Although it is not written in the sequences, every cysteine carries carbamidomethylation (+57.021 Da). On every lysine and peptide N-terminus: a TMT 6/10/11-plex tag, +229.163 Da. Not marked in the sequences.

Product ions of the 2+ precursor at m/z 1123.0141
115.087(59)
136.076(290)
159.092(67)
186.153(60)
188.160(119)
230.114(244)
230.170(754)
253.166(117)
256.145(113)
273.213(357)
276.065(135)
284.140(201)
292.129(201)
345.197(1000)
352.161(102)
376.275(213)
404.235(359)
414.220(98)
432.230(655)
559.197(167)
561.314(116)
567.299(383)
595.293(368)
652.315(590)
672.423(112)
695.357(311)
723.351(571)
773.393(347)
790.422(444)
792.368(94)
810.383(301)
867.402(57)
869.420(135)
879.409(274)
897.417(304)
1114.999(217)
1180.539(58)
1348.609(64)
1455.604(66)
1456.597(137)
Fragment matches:
mz,ion
230.11,y2 +PN
790.42,y6
1348.61,y10
345.20,b1 +D
432.23,b2 +S
595.29,b3 +Y
652.32,b4 +G
723.35,b5 +A
810.38,b6 +S
897.42,b7 +S
1180.54,b9 +PW
1455.60,b11 +CD
773.39,y6-NH3
414.22,b2-H2O
792.37,b6-H2O
879.41,b7-H2O
404.24,a2
567.30,a3
695.36,a5
869.42,a7
256.15,internal-PW-CO
276.07,internal-CD
284.14,internal-PW
292.13,internal-YQ
559.20,internal-PWCD
561.31,internal-YQLR
136.08,imm Y
159.09,imm W
230.17,whole tag
Top hit: DSYGASSPWCDYQLRPN [0.99]
Modified residues: only the fixed ones
Calculated monoisotopic mass: 2244.0109 Da
Error: +1.2 ppm
Explained intensity: 85%
Bond coverage: 10 of 16
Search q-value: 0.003
From protein: Glycogen debranching enzyme (Agl, F8VPN4)
Residues: 1364-1380
Taxon: Mus musculus

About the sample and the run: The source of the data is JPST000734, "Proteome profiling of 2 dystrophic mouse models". This sample is of Mus musculus origin. Proteome profiling of tibialis anterior muscle from wild-type C57BL/6 mice and two dystrophin-deficient Duchenne muscular dystrophy models (mdx and mdx52) at three ages, with three mice per group. Each age was analysed as one TMT10 set containing all three genotypes, then fractionated by peptide isoelectric focusing. Conditions of this sample: strain: C57BL/6 background; material: tibialis anterior muscle; health: mixed: healthy and Duchenne muscular dystrophy models; time: 80 weeks of age; multiplexed genotypes: wild type, mdx, mdx52 (3 mice each); fraction: IEF fraction 19. enzyme=trypsin. Note that the data were acquired on Q Exactive with HCD fragmentation.